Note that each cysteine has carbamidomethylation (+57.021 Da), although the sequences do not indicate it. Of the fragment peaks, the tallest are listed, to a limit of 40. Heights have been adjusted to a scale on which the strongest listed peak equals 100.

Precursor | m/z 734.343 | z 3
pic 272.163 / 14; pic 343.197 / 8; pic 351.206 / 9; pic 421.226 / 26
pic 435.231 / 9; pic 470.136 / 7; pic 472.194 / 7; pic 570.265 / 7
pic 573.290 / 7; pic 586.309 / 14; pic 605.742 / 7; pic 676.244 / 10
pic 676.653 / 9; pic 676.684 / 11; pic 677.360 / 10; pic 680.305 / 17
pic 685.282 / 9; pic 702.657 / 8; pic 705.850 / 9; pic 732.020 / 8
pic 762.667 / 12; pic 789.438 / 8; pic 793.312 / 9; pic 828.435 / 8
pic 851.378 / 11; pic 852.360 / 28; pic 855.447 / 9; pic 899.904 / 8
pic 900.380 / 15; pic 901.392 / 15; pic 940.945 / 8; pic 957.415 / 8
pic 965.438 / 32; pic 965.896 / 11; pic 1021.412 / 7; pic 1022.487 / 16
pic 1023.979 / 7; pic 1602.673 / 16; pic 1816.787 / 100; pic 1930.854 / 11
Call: SALIDVENIEEHN(deam)AEDHHK [low] or SALIDVEN(deam)IEEHNAEDHHK [very low]
Marked peaks, assuming the first:
mz,ion
272.163,b3
421.226,y3
680.305,y11++
851.378,y7
899.904,y15-H2O++
900.380,y15-NH3++
965.438,y16++
1602.673,y13
1816.787,y15

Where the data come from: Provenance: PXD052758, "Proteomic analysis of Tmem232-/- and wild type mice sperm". The sample was taken from Mus musculus. Experimental condition: material: sperm from caudal epididymis; time: 8 weeks old; multiplexed genotypes: Tmem232 knockout and wild type. Cleaved with trypsin. Note that the instrument was timsTOF Pro. Peaks come from MaxQuant's processed lists, in which most multiply charged fragments are given as 1+.